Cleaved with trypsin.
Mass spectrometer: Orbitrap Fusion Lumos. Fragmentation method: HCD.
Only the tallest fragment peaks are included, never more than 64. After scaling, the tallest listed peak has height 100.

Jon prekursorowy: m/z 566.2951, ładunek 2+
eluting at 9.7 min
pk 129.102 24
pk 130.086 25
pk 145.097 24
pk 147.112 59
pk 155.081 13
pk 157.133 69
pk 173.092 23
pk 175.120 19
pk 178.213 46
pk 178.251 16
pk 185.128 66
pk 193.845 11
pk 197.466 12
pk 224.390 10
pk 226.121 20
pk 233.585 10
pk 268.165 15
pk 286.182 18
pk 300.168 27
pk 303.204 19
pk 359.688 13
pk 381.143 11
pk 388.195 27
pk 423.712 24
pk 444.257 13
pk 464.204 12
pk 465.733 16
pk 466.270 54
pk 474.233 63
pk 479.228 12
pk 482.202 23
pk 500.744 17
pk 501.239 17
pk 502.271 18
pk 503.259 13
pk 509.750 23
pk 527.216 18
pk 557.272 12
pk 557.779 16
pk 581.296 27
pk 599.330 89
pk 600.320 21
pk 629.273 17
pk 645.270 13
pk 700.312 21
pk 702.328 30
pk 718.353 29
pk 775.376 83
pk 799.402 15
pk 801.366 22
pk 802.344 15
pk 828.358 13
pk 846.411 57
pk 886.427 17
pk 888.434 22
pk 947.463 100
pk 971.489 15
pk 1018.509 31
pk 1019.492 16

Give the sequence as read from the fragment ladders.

From precursor m/z 566.2951 and charge 2+, the neutral mass comes to 1130.576 Da.

The y series is read from the C-terminus and starts from water plus a proton (19.018):
y1 147.112: +128.094 = K
y? 303.204: +156.092 = a gap that fits R, or G + V (order open)
y? 466.270: +163.066 = Y
y? 581.296: +115.026 = D
y? 718.353: +137.057 = H
y? 775.376: +57.023 = G
y? 846.411: +71.035 = A
y? 947.463: +101.052 = T
y? 1018.509: +71.046 = A
Beyond the last y ion, up to the whole peptide (MH+): 113.07 = L/I

What the steps support is LATAGHDY(156.092 Da)K; they leave the rest open. L = Leu or Ile.

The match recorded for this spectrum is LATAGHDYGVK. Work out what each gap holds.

Gap 156.092 -> GV (156.090)
Calculated mass 1130.572 Da; observed 1130.576 Da.

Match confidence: 99%
Labelled peaks:
- 129.102: y1-H2O
- 130.086: y1-NH3
- 145.097: int AT-CO
- 147.112: y1
- 155.081: int AT-H2O
- 157.133: a2
- 173.092: int AT
- 185.128: b2
- 268.165: b3-H2O
- 303.204: y3
- 388.195: y7++
- 423.712: y8++
- 466.270: y4
- 474.233: y9++
- 500.744: y10-H2O++
- 501.239: y10-NH3++
- 509.750: y10++
- 557.779: parent-NH3++
- 581.296: y5
- 718.353: y6
- 775.376: y7
- 846.411: y8
- 947.463: y9
- 1018.509: y10